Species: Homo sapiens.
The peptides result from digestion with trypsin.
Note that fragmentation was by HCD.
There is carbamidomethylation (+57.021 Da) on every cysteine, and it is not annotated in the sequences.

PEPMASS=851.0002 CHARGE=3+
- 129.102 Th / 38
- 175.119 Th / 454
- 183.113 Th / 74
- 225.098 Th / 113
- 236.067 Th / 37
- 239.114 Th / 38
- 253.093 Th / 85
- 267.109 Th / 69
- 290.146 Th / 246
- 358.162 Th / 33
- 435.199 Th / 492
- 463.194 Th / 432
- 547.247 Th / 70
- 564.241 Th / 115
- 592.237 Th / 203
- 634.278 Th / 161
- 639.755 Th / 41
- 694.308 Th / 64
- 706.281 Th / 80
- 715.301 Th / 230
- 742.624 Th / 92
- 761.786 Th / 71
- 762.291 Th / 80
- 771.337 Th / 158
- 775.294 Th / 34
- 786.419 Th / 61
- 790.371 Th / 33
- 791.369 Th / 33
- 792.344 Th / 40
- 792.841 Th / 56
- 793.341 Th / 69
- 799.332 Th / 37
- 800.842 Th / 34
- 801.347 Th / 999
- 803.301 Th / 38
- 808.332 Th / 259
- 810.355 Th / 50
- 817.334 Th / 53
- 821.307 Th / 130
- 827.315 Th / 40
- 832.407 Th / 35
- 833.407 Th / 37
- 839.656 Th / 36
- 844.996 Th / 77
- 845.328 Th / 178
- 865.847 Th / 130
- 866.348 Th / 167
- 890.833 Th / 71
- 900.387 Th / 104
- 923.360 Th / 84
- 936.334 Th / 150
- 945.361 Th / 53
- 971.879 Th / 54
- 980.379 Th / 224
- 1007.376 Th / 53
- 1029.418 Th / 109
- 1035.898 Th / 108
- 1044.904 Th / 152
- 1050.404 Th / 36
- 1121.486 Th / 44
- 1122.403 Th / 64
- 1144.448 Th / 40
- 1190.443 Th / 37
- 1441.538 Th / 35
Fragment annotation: 175.119: y1 +R; 290.146: y2 +D; 547.247: y4 +QE; 634.278: y5 +S; 771.337: y6 +H; 900.387: y7 +E; 1029.418: y8 +E; 1144.448: y9 +D; 715.301: y11(2+) +RE; 808.332: y13(2+) +AD; 865.847: y14(2+) +D; 923.360: y15(2+) +D; 980.379: y16(2+) +N; 1044.904: y17(2+) +E; 742.624: y18(3+) +H; 463.194: b4; 592.237: b5 +E; 706.281: b6 +N; 821.307: b7 +D; 936.334: b8 +D; 1007.376: b9 +A; 1122.403: b10 +D; 639.755: b11(2+) +R; 761.786: b13(2+) +ED; 890.833: b15(2+) +EE; 799.332: y13-H2O(2+); 1035.898: y17-H2O(2+); 803.301: b7-H2O; 183.113: a2; 435.199: a4; 564.241: a5; 844.996: prec-H2O(3+); 845.328: prec-NH3(3+); 225.098: int HS; 239.114: int HE-CO; 253.093: int DH; 267.109: int HE; 762.291: b13(2+) 13C; 866.348: y14(2+) 13C
Assignment: [-17.0265]-QVDHENDDADREDEEHSQEDR
Match confidence: very high
PTMs: cyclisation to pyroglutamate on the N-terminus; Formula: C98H143N33O48; Precursor mass error: +1.0 ppm; Protein match: DmX-like protein 2 (DMXL2, Q8TDJ6); Residues: 418-438; Residues whose order the peaks leave open: Q1-D3, Q18-E19